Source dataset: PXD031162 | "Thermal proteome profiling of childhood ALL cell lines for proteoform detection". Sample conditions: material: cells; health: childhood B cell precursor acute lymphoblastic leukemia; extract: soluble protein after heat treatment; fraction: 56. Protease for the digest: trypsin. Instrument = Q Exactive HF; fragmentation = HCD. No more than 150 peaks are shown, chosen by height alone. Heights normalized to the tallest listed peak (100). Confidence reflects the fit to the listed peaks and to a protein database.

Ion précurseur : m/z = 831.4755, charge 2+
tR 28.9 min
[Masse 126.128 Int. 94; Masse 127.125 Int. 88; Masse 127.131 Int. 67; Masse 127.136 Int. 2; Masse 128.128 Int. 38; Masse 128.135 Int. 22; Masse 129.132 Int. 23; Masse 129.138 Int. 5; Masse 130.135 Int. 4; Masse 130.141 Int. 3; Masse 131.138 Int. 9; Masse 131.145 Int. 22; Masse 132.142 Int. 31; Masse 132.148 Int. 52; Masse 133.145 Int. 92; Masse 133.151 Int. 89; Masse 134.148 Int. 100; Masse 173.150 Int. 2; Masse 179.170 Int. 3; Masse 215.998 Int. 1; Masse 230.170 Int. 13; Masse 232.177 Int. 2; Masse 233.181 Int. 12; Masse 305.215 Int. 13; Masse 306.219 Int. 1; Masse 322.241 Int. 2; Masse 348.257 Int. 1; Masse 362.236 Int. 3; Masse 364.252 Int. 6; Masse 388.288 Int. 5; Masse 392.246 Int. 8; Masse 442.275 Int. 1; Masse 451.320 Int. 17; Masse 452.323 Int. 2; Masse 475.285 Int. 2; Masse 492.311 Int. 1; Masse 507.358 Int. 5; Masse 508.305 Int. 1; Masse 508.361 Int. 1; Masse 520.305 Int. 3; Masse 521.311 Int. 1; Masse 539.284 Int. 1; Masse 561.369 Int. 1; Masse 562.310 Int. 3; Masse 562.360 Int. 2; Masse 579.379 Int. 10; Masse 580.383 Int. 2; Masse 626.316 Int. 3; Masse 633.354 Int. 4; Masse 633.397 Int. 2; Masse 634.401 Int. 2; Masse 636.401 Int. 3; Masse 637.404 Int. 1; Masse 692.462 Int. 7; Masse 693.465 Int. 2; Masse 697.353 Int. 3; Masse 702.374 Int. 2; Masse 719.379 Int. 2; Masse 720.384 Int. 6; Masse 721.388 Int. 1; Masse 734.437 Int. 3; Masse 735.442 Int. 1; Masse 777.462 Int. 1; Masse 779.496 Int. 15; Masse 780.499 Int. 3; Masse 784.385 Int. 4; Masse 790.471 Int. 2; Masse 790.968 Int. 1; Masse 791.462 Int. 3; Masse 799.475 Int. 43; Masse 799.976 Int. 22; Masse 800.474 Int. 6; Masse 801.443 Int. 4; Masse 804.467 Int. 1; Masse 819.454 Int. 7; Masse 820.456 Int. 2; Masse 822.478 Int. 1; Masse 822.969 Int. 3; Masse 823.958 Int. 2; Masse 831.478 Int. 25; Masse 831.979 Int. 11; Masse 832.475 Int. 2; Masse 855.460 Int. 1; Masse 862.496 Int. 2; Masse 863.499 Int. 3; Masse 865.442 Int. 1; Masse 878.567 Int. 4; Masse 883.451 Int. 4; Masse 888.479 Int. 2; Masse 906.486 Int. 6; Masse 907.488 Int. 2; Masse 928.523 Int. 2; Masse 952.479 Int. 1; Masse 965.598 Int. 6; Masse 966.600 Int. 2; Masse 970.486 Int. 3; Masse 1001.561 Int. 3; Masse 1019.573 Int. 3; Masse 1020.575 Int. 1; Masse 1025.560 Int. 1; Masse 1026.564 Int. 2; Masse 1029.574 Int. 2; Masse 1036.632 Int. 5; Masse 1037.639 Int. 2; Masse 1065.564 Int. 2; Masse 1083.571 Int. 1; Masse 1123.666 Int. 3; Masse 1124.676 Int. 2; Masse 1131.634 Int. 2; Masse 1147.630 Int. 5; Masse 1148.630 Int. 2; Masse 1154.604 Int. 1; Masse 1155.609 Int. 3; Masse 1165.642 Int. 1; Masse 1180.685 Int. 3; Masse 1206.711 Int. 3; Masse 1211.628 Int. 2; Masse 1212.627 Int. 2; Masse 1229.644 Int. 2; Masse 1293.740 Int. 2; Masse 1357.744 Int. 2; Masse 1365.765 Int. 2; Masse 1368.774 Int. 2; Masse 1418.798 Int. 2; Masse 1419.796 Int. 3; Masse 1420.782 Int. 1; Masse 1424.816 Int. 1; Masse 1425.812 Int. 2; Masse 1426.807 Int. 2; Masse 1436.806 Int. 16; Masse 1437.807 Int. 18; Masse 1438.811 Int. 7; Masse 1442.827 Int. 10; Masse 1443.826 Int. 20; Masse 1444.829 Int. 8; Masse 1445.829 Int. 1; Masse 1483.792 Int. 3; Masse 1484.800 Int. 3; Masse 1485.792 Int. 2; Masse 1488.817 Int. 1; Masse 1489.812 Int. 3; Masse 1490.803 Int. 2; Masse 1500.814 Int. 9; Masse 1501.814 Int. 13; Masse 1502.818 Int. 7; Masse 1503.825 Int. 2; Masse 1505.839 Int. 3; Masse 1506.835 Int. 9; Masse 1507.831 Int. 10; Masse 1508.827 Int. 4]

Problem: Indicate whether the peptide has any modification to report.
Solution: The answer is yes: a TMTpro tag on the N-terminus, oxidation on M2 and a TMTpro tag on K10.

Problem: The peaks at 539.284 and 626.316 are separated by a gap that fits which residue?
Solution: The gap comes to 87.032. The residue that fits is serine (S), residue mass 87.032.

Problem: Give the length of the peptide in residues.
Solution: It has 10 residues.

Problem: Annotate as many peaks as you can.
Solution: tag reporter (126.13), tag reporter (127.13), tag reporter (127.13), tag reporter (127.14), tag reporter (128.13), tag reporter (128.14), tag reporter (129.13), tag reporter (129.14), tag reporter (130.14), tag reporter (130.14), tag reporter (131.14), tag reporter (131.15), tag reporter (132.14), tag reporter (132.15), tag reporter (133.15), tag reporter (133.15), tag reporter (134.15), intact tag (305.22), intact tag 13C (306.22), a1+ (364.25), b1+ (392.25), y1+ (451.32), y1+ 13C (452.32), b2-CH4SO+ (475.29), b2+ (539.28), y2-H2O+ (561.37), y2+ (579.38), y2+ 13C (580.38), b3+ (626.32), b4-CH4SO+ (633.35), y3+ (692.46), y3+ 13C (693.47), b4+ (697.35), b5-CH4SO+ (720.38), b5-CH4SO+ 13C (721.39), y4+ (779.50), y4+ 13C (780.50), b5+ (784.39), p-CH4SO++ (799.48), p-CH4SO++ 13C (799.98), p-CH4SO++ 13C2 (800.47), b6-CH4SO+ (819.45), b6-CH4SO+ 13C (820.46), p-NH3++ (822.97), p++ (831.48), p++ 13C (831.98), p++ 13C2 (832.48), a6+ (855.46), b6-H2O+ (865.44), y5+ (878.57), b6+ (883.45), b7-CH4SO+ (906.49), b7-CH4SO+ 13C (907.49), b7-H2O+ (952.48), y6+ (965.60), y6+ 13C (966.60), b7+ (970.49), b8-CH4SO+ (1019.57), b8-CH4SO+ 13C (1020.58), y7+ (1036.63), y7+ 13C (1037.64), b8-H2O+ (1065.56), b8+ (1083.57), y8+ (1123.67), y8+ 13C (1124.68), b9-CH4SO+ (1147.63), b9-CH4SO+ 13C (1148.63), y9-CH4SO+ (1206.71), b9+ (1211.63), b9+ 13C (1212.63)

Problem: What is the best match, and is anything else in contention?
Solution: (tmtpro)-SM(ox)SASVSLQK(tmtpro) 99%

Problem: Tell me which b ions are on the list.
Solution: b1, b2, b3, b4, b5, b6, b7, b8 and b9.

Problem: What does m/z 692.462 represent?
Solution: The ion observed at m/z 692.462 is y3+. It represents the last 3 residues (LQK), charge 1+.

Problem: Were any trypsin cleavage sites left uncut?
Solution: Missed cleavages: none.

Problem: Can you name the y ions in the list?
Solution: y1, y2, y3, y4, y5, y6, y7 and y8.